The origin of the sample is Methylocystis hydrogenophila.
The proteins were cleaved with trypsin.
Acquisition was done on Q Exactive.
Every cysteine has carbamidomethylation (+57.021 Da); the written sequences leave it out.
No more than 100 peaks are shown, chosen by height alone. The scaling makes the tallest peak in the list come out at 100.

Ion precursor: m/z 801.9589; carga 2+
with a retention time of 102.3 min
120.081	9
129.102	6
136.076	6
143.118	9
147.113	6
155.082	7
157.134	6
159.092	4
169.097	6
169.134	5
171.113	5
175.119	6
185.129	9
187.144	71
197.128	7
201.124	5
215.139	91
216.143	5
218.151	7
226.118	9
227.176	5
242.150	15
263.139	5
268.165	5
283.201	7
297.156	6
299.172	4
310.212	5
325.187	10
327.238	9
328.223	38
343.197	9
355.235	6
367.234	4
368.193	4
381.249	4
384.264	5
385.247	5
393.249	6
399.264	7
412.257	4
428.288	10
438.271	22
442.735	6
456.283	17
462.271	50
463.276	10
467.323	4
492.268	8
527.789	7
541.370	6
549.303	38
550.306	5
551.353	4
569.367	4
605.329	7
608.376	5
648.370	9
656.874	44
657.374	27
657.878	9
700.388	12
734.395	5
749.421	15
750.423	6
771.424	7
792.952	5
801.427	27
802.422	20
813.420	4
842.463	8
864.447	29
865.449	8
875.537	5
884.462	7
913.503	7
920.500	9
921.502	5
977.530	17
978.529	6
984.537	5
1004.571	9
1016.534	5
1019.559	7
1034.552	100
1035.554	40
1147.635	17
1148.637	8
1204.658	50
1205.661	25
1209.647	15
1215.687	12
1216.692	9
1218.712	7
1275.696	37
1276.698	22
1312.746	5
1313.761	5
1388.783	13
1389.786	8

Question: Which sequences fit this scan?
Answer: TLLAGIGIDTVSPFAK
Certainty: 0.99
Other contenders: none found

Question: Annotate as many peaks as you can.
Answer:
mz,ion
1034.552,y10
215.139,b2
187.144,a2
1204.658,y12
462.271,y4
1035.554,y10 13C
549.303,y5
328.223,b3
1275.696,y13
864.447,y8
1205.661,y12 13C
1276.698,y13 13C
438.271,b5-H2O
456.283,b5
1147.635,y11
977.530,y9
749.421,y7
242.150,internal LAG
1388.783,y14
428.288,a5
463.276,y4 13C
185.129,internal LA
120.081,immonium F
648.370,y6
143.118,internal GI-CO
1389.786,y14 13C
865.449,y8 13C
1148.637,y11 13C
218.151,y2
197.128,b2-H2O
399.264,b4
541.370,a6
978.529,y9 13C
157.134,internal LA-CO
355.235,internal LLAG
129.102,y1-H2O
147.113,y1
750.423,y7 13C
227.176,internal LL
310.212,b3-H2O
792.952,p-H2O²⁺
171.113,internal GI
608.376,b7-H2O
550.306,y5 13C
216.143,b2 13C
1016.534,y10-H2O
201.124,y2-NH3
299.172,internal AGIG
551.353,b6-H2O
569.367,b6
381.249,b4-H2O

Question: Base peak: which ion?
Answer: The ion at m/z 1034.552 is y10, corresponding to the last 10 residues (GIDTVSPFAK), charge 1+.

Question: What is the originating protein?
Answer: Ammonium transporter (F7D13_02695, A0ABX6EDU4, Methylocystis rosea), residues 123 to 138.

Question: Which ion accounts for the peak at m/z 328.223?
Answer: What appears at m/z 328.223 is b3, namely the first 3 residues (TLL), charge 1+.

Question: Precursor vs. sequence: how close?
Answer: Since the calculated m/z is 801.9587, the error works out to +0.2 ppm.